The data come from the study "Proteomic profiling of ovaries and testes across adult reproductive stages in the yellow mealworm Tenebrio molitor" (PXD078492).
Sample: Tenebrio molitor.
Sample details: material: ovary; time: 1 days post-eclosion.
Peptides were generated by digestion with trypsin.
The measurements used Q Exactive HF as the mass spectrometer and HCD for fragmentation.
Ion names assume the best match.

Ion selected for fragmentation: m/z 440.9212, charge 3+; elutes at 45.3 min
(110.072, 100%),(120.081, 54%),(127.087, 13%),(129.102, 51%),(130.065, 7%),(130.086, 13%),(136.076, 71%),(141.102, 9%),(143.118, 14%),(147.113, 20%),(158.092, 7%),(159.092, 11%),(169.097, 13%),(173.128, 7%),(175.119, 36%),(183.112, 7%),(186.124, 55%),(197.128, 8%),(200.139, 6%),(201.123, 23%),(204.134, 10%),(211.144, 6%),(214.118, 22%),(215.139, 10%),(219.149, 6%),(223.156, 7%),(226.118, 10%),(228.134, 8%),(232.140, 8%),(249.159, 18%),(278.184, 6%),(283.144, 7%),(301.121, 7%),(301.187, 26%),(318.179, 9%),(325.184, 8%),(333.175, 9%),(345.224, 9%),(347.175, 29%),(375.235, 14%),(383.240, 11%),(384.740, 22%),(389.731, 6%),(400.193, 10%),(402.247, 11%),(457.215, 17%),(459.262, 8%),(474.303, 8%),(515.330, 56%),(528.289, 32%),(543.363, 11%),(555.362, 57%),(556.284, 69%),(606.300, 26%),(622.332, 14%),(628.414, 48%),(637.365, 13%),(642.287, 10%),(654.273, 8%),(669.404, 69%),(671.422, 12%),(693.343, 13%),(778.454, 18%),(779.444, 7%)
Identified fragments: 175.119: y1 +R, 402.247: y3 +NL, 515.330: y4 +I, 628.414: y5 +I, 383.240: y6^2 +H, 400.193: b3 +[Carbamidomethyl]-RAD, 457.215: b4 +G, 556.284: b5 +V, 693.343: b6 +H, 347.175: b6^2, 158.092: y1-NH3, 528.289: a5, 110.072: immonium H
Shortlist: {"[Carbamidomethyl]-RADGVHIINLR": "unlikely", "RAD[Carbamidomethyl]GVHIINLR": "unlikely"}
Too few site-determining ions to place the modification firmly.
Precursor neutral mass: 1319.742 Da